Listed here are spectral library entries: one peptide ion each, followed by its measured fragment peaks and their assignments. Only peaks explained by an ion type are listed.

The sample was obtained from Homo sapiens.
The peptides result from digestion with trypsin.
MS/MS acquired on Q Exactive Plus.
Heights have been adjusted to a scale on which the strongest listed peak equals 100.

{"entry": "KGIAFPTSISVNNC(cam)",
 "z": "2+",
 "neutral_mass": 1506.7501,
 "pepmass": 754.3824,
 "mz_values": [120.081,159.113,171.113,179.048,187.108,199.108,214.118,229.093,242.149,268.128,276.064,281.197,286.139,293.091,299.208,301.151,342.250,353.219,370.244,389.218,390.107,392.720,399.225,407.134,489.318,492.780,517.312,576.208,715.417,784.434,802.445,897.519,915.527,984.546,1002.560,1083.618,1101.632,1215.679],
 "intensity_values": [10,13,3,58,16,9,3,24,11,12,29,10,7,58,17,9,3,2,21,8,45,3,9,34,22,10,100,8,15,14,30,13,60,37,38,13,24,18],
 "label": ["imm(F)","int SV-CO","int GI","y1","int SV","int PT","int VN","int NN","int GIA","int PTS-H2O","y2-NH3","b3-H2O","int PTS","y2","b3","int SVN","a4","b4-NH3","b4","int GIAF","y3-NH3","b8-H2O++","int PTSI","y3","a5","b10-H2O++","b5","y5-NH3","b7","b8-H2O","b8","b9-H2O","b9","b10-H2O","b10","b11-H2O","b11","b12"]}
Match probability: 99%